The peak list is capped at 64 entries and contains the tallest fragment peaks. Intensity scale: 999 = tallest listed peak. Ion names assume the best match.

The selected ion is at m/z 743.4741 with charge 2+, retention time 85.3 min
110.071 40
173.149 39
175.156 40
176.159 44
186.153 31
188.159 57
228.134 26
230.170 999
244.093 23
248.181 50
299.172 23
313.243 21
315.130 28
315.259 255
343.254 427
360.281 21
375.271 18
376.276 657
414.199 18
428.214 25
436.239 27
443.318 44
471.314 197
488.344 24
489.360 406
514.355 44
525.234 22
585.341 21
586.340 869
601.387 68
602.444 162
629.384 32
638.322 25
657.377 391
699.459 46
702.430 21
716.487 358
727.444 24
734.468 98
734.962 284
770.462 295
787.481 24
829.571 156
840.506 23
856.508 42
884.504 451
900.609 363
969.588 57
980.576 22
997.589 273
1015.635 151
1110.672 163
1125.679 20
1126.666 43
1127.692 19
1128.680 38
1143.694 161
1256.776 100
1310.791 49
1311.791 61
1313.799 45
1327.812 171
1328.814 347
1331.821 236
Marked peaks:
internal IN	228.134
whole tag	230.170
internal QD	244.093
internal AIN	299.172
internal QDA	315.130
a(1)	315.259
b(1)	343.254
y(1)	376.276
internal DAIN	414.199
internal QDAI	428.214
a(2)	443.318
b(2)	471.314
y(2)	489.360
b(3)	586.340
y(3)	602.444
a(4)	629.384
b(4)	657.377
y(4)-NH3	699.459
y(4)	716.487
precursor-H2O++	734.468
precursor-NH3++	734.962
b(5)	770.462
y(5)	829.571
a(6)	856.508
b(6)	884.504
y(6)	900.609
a(7)	969.588
b(7)	997.589
y(7)	1015.635
b(8)	1110.672
y(8)-H2O	1125.679
y(8)-NH3	1126.666
y(8)	1143.694
Putative peptide: [TMT6plex]-LQDAINILK[TMT6plex] [99%]
Chemical formula: C62[13C]8H122N14[15N]2O18
Calculated mass: 1484.9332 Da
Bond coverage: 8 of 8
Measured neutral mass: 1484.934 Da
Residues whose order the peaks leave open: none

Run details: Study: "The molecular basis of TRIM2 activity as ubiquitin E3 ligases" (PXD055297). The study's record names Homo sapiens and Mus musculus. The sample: method: TMT isobaric labelling, high pH reversed-phase fractionation, nanoLC-MS/MS DDA; fraction: fraction 7. Proteolysis was carried out with trypsin. Fragmentation method: HCD.